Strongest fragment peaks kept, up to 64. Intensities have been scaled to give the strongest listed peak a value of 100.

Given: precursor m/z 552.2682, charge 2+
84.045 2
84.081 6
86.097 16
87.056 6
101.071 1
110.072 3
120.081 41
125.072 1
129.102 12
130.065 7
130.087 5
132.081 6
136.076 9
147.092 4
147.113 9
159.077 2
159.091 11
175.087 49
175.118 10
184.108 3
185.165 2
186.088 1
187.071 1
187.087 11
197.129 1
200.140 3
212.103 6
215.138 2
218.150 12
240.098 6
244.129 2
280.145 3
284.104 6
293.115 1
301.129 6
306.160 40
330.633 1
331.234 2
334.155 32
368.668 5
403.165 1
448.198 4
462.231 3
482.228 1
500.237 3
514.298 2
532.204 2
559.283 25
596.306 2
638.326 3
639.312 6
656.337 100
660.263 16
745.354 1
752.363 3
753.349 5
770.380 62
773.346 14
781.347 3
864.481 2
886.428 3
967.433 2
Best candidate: FWNPPASER (confidence 99%)
Explained intensity: 61% | Backbone bonds with an ion: 5 of 8 | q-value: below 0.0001 | Precursor neutral mass: 1102.522 Da
Annotated peaks: 656.34 [y6], 770.38 [y7], 120.08 [imm F], 306.16 [a2], 334.16 [b2], 559.28 [y5], 159.09 [imm W], 175.12 [y1], 301.13 [internal-WN], 212.10 [internal-NP], 87.06 [imm N], 639.31 [y6-NH3], 753.35 [y7-NH3], 448.20 [b3], 462.23 [y4], 638.33 [y6-H2O], 280.15 [y5(2+)], 184.11 [internal-NP-CO], 752.36 [y7-H2O], 84.05 [imm E-H2O], 159.08 [internal-AS], 482.23 [internal-PPASE]

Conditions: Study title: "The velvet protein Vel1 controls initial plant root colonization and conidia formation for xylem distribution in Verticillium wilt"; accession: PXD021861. Origin (species): Verticillium dahliae JR2. Sample details: strain: JR2; material: mycelium; medium: potato dextrose medium; time: 72 h growth; extract: GFP-Trap affinity pull-down. The enzyme used for digestion was trypsin. The experiment used Q Exactive HF as its mass spectrometer. Peaks come from MaxQuant's processed lists, in which most multiply charged fragments are given as 1+.